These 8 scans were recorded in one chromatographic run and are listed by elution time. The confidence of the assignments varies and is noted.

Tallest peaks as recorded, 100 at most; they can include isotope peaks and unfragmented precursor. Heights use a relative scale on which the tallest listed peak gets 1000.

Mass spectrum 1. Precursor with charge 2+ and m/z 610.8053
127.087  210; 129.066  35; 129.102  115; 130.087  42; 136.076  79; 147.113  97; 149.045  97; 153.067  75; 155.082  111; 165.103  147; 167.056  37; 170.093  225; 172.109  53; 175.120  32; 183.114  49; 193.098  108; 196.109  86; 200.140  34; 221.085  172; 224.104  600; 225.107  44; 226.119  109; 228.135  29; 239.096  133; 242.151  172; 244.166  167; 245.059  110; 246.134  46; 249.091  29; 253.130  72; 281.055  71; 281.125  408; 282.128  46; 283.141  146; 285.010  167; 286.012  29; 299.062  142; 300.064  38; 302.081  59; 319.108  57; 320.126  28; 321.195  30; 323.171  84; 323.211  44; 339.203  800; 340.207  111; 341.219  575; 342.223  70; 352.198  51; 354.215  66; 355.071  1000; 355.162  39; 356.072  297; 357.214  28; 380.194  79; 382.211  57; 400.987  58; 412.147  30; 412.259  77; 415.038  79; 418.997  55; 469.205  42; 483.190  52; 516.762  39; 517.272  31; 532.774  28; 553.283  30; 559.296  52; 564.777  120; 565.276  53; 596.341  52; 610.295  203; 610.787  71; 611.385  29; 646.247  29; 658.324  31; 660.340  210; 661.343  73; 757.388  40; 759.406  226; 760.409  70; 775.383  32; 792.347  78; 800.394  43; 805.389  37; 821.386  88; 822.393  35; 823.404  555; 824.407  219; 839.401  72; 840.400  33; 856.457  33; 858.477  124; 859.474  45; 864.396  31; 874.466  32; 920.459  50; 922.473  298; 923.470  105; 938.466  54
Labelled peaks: no ion series assigned
Ranking: unknown

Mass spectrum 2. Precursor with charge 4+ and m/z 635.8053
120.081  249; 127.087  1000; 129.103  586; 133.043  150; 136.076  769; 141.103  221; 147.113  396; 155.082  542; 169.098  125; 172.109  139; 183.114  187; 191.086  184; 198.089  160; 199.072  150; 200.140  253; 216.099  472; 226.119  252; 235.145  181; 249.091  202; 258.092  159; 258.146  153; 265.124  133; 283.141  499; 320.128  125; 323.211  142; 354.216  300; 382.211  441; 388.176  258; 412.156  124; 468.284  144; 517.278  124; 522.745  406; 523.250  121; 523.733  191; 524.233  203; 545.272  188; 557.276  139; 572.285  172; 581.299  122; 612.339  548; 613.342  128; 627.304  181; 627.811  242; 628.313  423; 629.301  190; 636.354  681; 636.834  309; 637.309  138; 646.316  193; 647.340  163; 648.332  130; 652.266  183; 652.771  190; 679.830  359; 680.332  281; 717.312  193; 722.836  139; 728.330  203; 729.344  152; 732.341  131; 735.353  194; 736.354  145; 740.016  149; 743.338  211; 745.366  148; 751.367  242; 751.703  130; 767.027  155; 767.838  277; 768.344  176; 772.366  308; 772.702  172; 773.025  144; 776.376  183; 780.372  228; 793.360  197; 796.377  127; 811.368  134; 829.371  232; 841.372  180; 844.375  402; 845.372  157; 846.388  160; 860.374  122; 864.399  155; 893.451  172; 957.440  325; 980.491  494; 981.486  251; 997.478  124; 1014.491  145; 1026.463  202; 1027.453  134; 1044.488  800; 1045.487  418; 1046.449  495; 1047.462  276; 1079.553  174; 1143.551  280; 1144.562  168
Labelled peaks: y1 = 147.113, y8 = 1046.449, y8++ = 523.733, y10++ = 652.266, b4 = 468.284, b6 = 612.339, y1-H2O = 129.103, b18-NH3++ = 980.491, immonium C(cam) = 133.043, y8++ 13C = 524.233, b6 13C = 613.342, y10++ 13C = 652.771
Ranking:
1) KLEPSGPISTINPC[+57.0215]PPC[+57.0215]KEC[+47.9847]HK (0.35)

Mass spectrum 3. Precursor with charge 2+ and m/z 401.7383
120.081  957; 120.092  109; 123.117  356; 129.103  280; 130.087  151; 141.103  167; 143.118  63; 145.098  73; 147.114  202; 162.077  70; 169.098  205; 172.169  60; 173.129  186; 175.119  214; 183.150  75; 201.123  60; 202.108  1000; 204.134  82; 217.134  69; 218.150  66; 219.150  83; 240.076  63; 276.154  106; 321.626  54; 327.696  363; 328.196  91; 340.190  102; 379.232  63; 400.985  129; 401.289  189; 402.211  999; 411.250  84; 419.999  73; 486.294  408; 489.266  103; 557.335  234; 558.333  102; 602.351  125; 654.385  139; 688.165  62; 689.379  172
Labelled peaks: y1 = 147.114, y2 = 218.150, y5 = 489.266, y6 = 602.351, y7 = 689.379, b2 = 201.123, y1-H2O = 129.103, y1-NH3 = 130.087, a2 = 173.129
Ranking:
1) ISLSAP[+15.9949]AK (0.70)

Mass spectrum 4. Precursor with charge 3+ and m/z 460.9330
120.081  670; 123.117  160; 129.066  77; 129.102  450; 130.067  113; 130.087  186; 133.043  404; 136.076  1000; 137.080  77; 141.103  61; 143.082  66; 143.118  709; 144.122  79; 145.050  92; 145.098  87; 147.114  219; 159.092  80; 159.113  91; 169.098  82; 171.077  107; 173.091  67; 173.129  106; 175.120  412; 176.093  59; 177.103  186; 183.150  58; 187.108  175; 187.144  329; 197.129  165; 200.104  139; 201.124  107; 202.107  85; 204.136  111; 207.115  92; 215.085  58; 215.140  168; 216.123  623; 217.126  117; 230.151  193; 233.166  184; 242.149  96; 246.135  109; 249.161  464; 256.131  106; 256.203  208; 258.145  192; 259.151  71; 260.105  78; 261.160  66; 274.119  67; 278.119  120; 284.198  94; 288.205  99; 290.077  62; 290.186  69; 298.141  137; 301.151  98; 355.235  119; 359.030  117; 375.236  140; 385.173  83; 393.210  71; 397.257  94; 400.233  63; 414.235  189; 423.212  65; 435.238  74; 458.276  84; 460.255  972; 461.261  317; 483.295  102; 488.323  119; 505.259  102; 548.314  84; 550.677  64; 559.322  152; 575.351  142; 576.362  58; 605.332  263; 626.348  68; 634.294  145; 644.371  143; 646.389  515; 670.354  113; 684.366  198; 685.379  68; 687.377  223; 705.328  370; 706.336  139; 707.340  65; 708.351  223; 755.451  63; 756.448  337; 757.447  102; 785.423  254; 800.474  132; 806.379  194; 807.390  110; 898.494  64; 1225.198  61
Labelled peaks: y1 = 147.114, y3 = 397.257, y6 = 684.366, y7 = 785.423, y7++ = 393.210, y8 = 898.494, b2 = 284.198, b3 = 355.235, b4 = 483.295, y1-H2O = 129.102, y1-NH3 = 130.087, a1 = 143.118, a2 = 256.203, a1 13C = 144.122
Ranking:
1) [+57.0215]-ILAQITGTEHLK (0.40)

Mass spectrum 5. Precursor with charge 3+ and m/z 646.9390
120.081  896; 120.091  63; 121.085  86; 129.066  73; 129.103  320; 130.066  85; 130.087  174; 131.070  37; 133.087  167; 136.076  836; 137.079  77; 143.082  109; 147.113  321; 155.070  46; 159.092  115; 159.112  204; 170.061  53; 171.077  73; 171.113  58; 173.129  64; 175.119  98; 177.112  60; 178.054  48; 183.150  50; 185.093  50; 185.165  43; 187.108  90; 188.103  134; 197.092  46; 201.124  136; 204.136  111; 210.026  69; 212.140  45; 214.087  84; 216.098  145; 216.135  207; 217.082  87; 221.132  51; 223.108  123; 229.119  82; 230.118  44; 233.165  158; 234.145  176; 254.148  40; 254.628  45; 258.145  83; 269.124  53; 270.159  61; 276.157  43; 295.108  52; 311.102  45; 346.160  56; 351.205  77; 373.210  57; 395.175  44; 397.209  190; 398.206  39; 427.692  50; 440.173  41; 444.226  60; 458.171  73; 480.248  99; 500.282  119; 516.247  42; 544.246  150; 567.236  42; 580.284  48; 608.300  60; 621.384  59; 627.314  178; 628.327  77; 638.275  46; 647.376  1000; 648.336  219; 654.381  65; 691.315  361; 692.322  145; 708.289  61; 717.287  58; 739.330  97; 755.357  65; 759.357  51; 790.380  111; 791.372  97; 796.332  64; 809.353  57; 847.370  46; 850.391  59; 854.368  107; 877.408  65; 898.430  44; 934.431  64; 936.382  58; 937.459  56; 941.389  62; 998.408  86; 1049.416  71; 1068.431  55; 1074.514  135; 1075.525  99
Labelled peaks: y1 = 147.113, y2 = 234.145, y3 = 397.209, y4 = 544.246, y5 = 691.315, y5++ = 346.160, y6 = 854.368, y6++ = 427.692, b2 = 216.098, b7 = 739.330, b9 = 941.389, b10 = 998.408, y1-H2O = 129.103, y1-NH3 = 130.087, y2-H2O = 216.135, y4-CH4SO = 480.248, y5-CH4SO = 627.314, y6-CH4SO = 790.380, y7-CH4SO = 877.408, y8-CH4SO = 934.431, b3-H2O = 269.124, a2 = 188.103, internal-TV-CO = 173.129, internal-TV = 201.124, internal-TATV = 373.210, immonium F = 120.081, immonium Y = 136.076, immonium F 13C = 121.085, immonium Y 13C = 137.079, y5 13C = 692.322
Ranking:
1) NTATVLDSDGSYFM[+15.9949]YSK with an aluminium ion in place of three protons (+23.958 Da) (unlocalised) (0.90)

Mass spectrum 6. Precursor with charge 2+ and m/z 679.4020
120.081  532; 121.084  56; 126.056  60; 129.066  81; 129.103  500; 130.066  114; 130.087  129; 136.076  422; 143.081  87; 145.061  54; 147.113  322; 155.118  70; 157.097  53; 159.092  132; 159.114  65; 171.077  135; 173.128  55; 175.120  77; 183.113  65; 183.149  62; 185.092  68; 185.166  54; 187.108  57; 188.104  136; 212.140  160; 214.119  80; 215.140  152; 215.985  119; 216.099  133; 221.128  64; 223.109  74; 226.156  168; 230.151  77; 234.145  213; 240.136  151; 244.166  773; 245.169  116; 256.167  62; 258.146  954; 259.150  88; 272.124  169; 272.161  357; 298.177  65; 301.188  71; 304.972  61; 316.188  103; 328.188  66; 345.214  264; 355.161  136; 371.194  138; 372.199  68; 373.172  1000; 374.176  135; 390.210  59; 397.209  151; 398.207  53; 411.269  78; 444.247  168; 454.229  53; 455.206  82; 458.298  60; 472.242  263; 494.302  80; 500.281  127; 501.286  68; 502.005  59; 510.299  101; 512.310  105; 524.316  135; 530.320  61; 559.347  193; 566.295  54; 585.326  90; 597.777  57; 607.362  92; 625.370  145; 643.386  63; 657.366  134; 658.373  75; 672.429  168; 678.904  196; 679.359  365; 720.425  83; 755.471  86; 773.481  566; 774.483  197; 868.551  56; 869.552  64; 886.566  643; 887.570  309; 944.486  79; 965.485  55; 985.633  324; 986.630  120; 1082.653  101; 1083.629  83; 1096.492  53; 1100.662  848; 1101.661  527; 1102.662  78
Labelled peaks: y1 = 147.113, y2 = 244.166, y3 = 345.214, y4 = 458.298, y5 = 559.347, y6 = 672.429, y7 = 773.481, y8 = 886.566, y9 = 985.633, y10 = 1100.662, b2 = 258.146, b3 = 373.172, b4 = 472.242, b5 = 585.326, y1-H2O = 129.103, y1-NH3 = 130.087, y2-H2O = 226.156, y3-NH3 = 328.188, y7-H2O = 755.471, y8-H2O = 868.551, y10-H2O = 1082.653, y10-NH3 = 1083.629, b2-H2O = 240.136, b3-H2O = 355.161, b4-H2O = 454.229, a2 = 230.151, a4 = 444.247, internal-LT = 215.140, internal-K[+27.9949]D = 272.124, internal-TIT-H2O = 298.177, internal-TIT = 316.188, internal-K[+27.9949]DV = 371.194, y2 13C = 245.169, b2 13C = 259.150, internal-K[+27.9949]DV 13C = 372.199, b3 13C = 374.176, y7 13C = 774.483, y8 13C = 887.570, y9 13C = 986.630, y10 13C = 1101.661, y10 13C2 = 1102.662
Ranking:
1) TK[+27.9949]DVLTITLTPK (0.85)

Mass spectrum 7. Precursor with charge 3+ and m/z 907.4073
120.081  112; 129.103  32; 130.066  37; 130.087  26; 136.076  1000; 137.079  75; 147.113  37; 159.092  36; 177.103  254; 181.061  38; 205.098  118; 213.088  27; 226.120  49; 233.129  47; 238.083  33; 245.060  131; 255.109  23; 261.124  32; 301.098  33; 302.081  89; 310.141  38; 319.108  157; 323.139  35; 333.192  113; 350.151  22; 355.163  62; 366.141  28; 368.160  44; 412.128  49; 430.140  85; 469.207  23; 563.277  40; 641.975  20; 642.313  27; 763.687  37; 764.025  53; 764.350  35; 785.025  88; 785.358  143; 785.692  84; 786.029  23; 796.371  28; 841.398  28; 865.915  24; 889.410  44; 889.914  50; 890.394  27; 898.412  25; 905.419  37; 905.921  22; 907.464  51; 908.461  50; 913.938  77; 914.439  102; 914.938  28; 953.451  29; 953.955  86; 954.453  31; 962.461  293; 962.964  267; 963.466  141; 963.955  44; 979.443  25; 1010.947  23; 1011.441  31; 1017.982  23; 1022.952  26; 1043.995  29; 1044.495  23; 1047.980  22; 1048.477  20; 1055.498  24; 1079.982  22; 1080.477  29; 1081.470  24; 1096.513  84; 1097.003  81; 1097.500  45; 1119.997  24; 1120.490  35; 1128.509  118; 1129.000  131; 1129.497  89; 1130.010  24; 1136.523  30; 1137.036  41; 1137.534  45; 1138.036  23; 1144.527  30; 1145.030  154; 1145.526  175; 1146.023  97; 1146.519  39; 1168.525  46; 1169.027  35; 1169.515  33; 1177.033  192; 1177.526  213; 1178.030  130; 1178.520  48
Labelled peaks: y1 = 147.113, y17++ = 1079.982, y18++ = 1128.509, y19++ = 1177.033, y19+++ = 785.025, b2 = 205.098, b3 = 368.160, b8 = 953.451, y1-H2O = 129.103, y1-NH3 = 130.087, y7-H2O = 889.410, y7-NH3 = 890.394, y17-CH4SO++ = 1047.980, y19-CH4SO++ = 1145.030, y19-NH3++ = 1168.525, b3-H2O = 350.151, a2 = 177.103, internal-PD = 213.088, internal-QP = 226.120, internal-YP-CO = 233.129, internal-YP = 261.124, internal-PPD = 310.141, internal-M[+15.9949]NG = 319.108, internal-QPQ[+0.9840] = 355.163, immonium F = 120.081, immonium Y = 136.076, immonium W = 159.092, immonium Y 13C = 137.079, y19+++ 13C = 785.358, y19+++ 13C2 = 785.692, y19+++ 13C3 = 786.029, b8 13C = 954.453, y17-CH4SO++ 13C = 1048.477, y17++ 13C = 1080.477, y19-CH4SO++ 13C = 1145.526, y19-CH4SO++ 13C2 = 1146.023, y19-CH4SO++ 13C3 = 1146.519, y19-NH3++ 13C = 1169.027, y19++ 13C = 1177.526, y19++ 13C2 = 1178.030
Ranking:
1) GFYPPDIYVEWQM[+15.9949]NGQPQ[+0.9840]ENYK (0.35)
2) GFYPPDIYVEWQM[+15.9949]NGQPQEN[+0.9840]YK (0.30)
3) GFYPPDIYVEWQM[+15.9949]N[+0.9840]GQPQENYK (0.10)
The fragments leave the site open.

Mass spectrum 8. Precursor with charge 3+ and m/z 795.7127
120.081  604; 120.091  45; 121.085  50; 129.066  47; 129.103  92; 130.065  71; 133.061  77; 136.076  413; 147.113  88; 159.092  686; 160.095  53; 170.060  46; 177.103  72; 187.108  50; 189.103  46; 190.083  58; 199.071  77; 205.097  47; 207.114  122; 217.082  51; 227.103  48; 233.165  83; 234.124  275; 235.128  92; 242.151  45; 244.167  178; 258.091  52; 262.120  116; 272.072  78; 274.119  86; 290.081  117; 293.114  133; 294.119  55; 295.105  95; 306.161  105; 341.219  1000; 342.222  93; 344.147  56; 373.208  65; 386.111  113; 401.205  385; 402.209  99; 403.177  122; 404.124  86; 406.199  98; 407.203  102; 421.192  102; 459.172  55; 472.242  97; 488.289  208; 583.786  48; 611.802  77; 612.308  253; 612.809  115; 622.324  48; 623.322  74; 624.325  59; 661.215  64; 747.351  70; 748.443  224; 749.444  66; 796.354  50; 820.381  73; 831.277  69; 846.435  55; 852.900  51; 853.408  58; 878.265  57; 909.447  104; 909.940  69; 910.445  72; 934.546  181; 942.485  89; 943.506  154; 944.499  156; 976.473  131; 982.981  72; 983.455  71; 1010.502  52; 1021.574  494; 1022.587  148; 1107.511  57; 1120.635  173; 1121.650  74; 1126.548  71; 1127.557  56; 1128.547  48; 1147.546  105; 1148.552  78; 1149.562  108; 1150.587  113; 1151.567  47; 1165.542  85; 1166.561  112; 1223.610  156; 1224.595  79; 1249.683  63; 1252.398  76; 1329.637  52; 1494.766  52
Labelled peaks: no ion series assigned
Ranking: not identified

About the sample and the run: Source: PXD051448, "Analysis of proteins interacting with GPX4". Material from Homo sapiens was analysed. Sample conditions: strain: HEK293T; material: cell lysate; genotype: overexpression of Flag-GPX4; extract: anti-Flag immunoprecipitation. Cleavage enzyme: trypsin. Spectra were recorded on LTQ Orbitrap using HCD fragmentation.